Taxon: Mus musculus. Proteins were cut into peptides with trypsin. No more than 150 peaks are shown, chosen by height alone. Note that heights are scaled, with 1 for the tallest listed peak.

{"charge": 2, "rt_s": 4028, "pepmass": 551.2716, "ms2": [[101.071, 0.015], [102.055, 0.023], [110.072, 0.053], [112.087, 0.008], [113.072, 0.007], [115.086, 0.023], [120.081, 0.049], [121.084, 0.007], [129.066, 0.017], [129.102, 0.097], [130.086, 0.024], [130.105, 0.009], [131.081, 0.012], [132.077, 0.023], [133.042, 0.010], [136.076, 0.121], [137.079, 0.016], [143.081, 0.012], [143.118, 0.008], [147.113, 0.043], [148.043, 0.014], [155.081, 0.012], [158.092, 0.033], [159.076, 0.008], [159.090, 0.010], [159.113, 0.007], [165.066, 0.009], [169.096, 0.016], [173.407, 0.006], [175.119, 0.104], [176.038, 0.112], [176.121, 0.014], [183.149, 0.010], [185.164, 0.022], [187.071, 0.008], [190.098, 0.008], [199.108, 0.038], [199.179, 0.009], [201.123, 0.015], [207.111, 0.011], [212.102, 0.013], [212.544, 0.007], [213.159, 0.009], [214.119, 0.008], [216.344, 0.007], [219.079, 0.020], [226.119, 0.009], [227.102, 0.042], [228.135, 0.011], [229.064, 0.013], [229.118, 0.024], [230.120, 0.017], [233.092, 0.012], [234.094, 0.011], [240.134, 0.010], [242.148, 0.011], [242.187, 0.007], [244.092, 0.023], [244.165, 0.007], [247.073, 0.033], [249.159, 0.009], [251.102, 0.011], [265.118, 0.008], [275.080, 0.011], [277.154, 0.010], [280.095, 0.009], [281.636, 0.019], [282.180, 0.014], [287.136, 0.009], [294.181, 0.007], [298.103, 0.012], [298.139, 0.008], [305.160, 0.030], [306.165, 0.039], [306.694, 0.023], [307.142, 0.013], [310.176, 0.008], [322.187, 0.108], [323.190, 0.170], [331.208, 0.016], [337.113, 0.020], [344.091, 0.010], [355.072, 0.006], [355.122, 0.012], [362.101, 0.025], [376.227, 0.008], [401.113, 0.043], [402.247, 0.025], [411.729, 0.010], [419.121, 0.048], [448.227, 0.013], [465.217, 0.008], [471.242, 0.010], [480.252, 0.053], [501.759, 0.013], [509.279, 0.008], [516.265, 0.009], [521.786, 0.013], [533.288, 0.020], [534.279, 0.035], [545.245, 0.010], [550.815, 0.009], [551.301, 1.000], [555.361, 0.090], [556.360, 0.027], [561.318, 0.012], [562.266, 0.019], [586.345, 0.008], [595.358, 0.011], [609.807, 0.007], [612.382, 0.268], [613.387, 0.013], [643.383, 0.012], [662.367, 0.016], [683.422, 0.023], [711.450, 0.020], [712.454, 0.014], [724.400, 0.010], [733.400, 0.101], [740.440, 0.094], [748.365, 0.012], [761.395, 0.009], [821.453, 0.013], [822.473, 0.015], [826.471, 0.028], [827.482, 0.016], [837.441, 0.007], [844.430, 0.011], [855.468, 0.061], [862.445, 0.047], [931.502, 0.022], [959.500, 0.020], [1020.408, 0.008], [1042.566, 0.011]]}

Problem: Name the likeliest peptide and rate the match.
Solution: (+27.99)-M(+15.99)ADGAPLAGVR (confidence 85%); alternatively none of these (confidence 15%)

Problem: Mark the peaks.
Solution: 112.087 is immonium R-NH3 | 148.043 is a1 | 158.092 is y1-NH3 | 175.119 is y1 | 176.038 is b1 | 176.121 is y1+i | 219.079 is a2 | 226.119 is int(GAP) | 228.135 is int(AGV) | 229.064 is b2-H2O | 242.148 is int(LAG) | 244.092 is int(ADG) | 247.073 is b2 | 282.180 is int(APL) | 298.103 is b3-CH4SO | 306.694 is y6^2 | 331.208 is y3 | 344.091 is b3-H2O | 355.122 is b4-CH4SO | 362.101 is b3 | 401.113 is b4-H2O | 402.247 is y4 | 419.121 is b4 | 595.358 is y6-NH3 | 612.382 is y6 | 613.387 is y6+i | 683.422 is y7 | 740.440 is y8 | 855.468 is y9

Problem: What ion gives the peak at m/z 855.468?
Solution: m/z: 855.468 | Ion: y9 | Description: the last 9 residues (DGAPLAGVR), charge 1+

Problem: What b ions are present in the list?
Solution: b1, b2, b3 and b4.

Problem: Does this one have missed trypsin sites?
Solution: None were missed.

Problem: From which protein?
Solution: Synaptic vesicle glycoprotein 2A (Sv2a, Q9JIS5), residues 113 to 123.